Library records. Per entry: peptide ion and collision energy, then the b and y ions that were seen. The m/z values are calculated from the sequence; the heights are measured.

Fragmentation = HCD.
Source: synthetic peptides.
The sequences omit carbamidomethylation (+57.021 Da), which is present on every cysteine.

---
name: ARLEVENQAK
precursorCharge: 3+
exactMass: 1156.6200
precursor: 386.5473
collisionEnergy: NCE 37
mass: [147.113,218.150,228.146,235.640,341.230,346.208,460.251,470.272,569.341,589.294,688.362,698.383]
rel_int: [14,17,42,1,21,5,15,100,11,10,1,2]
ann: ["y1","y2","b2","b4++","b3","y3","y4","b4","b5","y5","y6","b6"]

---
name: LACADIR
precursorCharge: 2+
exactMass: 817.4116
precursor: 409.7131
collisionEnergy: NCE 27
mass: [175.119,185.128,288.203,317.652,345.159,353.171,403.230,474.267,634.298,705.335]
rel_int: [6,24,59,28,7,6,11,24,100,60]
ann: ["y1","b2","y2","y5++","b3","y6++","y3","y4","y5","y6"]

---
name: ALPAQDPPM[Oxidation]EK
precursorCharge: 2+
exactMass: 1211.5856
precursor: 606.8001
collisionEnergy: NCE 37
mass: [147.113,185.128,276.155,282.181,309.152,423.191,514.740,520.244,617.296,732.323,860.382,931.419,1028.472]
rel_int: [2,5,2,2,3,4,6,10,100,2,2,4,2]
ann: ["y1","b2","y2","b3","y5++","y3","y9++","y4","y5","y6","y7","y8","y9"]

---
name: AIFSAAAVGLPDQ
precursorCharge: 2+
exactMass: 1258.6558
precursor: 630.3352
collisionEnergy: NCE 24
mass: [147.076,185.128,262.103,332.197,359.156,419.229,472.240,490.266,529.262,561.303,628.330,632.340,699.367,731.409,770.404,788.430,841.441,901.514,1075.542]
rel_int: [9,4,5,2,100,2,6,3,14,7,16,14,7,10,6,13,1,6,1]
ann: ["y1","b2","y2","b3","y3","b4","y4","b5","y5","b6","y6","b7","y7","b8","y8","b9","y9","b10","y11"]

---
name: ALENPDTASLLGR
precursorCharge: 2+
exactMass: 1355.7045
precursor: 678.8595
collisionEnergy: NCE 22
mass: [175.119,185.128,232.140,314.171,345.224,428.214,458.309,465.256,522.278,525.267,545.341,586.799,616.378,640.294,643.341,717.425,741.341,812.378,832.452,899.411,929.505,1012.495,1043.548,1125.579,1172.591]
rel_int: [2,50,28,29,15,54,8,33,34,3,23,33,17,3,7,9,3,5,8,1,100,2,29,3,12]
ann: ["y1","b2","y2","b3","y3","b4","y4","y9++","y10++","b5","y5","y11++","y6","b6","y12++","y7","b7","b8","y8","b9","y9","b10","y10","b11","y11"]

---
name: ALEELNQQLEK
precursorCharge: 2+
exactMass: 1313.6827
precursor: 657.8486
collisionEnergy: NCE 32
mass: [147.113,185.128,276.155,314.171,389.239,436.745,443.214,501.267,517.298,556.298,622.330,645.357,670.341,759.400,798.399,872.484,926.458,1001.526,1130.569,1243.653]
rel_int: [21,100,20,27,20,3,22,2,23,5,2,20,1,76,2,57,2,54,67,1]
ann: ["y1","b2","y2","b3","y3","y7++","b4","y8++","y4","b5","y10++","y5","b6","y6","b7","y7","b8","y8","y9","y10"]

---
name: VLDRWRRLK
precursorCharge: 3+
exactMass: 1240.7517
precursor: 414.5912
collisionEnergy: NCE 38
mass: [147.113,213.160,260.197,379.743,413.738,416.298,457.793,484.288,491.788,515.307,548.330,571.849,826.468]
rel_int: [100,36,45,18,27,45,55,36,64,18,73,18,18]
ann: ["y1","b2","y2","y5++","b6++","y3","y6++","b4","b7++","y7++","b8++","y8++","b6"]

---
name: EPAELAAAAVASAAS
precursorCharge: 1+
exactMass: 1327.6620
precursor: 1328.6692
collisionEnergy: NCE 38
mass: [227.103,298.140,427.182,540.266,611.304,682.341,753.378,824.415]
rel_int: [4,100,17,17,24,24,17,10]
ann: ["b2","b3","b4","b5","b6","b7","b8","b9"]

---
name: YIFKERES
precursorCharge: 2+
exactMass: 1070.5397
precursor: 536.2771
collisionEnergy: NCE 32
mass: [277.155,324.669,391.194,398.203,454.745,483.756,520.236,648.331,795.400,908.484]
rel_int: [17,4,5,27,12,1,19,28,100,8]
ann: ["b2","y5++","y3","y6++","y7++","b7++","y4","y5","y6","y7"]

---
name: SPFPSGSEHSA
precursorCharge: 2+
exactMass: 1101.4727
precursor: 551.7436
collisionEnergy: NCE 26
mass: [177.087,185.092,314.146,332.160,386.167,429.213,443.188,459.701,463.704,507.220,508.228,516.245,587.242,674.274,771.327,789.341,918.395,926.400]
rel_int: [3,28,7,32,23,2,1,38,9,7,9,1,3,11,100,3,21,2]
ann: ["y2","b2","y3","b3","y8++","b4","y4","y9++","b9++","b10++","y10++","b5","y6","y7","y8","b8","y9","b9"]

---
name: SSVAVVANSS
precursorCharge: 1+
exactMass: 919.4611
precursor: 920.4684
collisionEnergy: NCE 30
mass: [175.071,274.140,307.125,345.177,378.162,444.245,477.230,543.314,614.351,728.394,815.426]
rel_int: [4,26,8,100,3,89,8,28,8,4,5]
ann: ["b2","b3","y3","b4","y4","b5","y5","b6","b7","b8","b9"]

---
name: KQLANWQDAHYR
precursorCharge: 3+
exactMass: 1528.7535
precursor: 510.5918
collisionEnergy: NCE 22
mass: [175.119,238.124,257.161,273.643,331.156,338.182,370.245,371.206,395.186,435.235,441.282,475.241,488.225,492.749,528.267,545.247,546.278,555.325,580.765,596.797,637.307,661.305,678.328,701.337,741.404,789.364,869.463,975.443,984.490,1055.527,1089.486,1160.523]
rel_int: [5,7,6,29,8,17,13,13,9,8,8,27,21,12,2,14,25,25,32,11,71,69,4,100,12,15,2,3,8,3,2,2]
ann: ["y1","y3++","b2","y4++","y5++","y2","b3","b6++","y6++","b7++","b4","y3","y7++","b8++","b9++","y8++","y4","b5","y9++","b10++","y10++","y5","b11++","y11++","b6","y6","b7","y7","b8","b9","y8","y9"]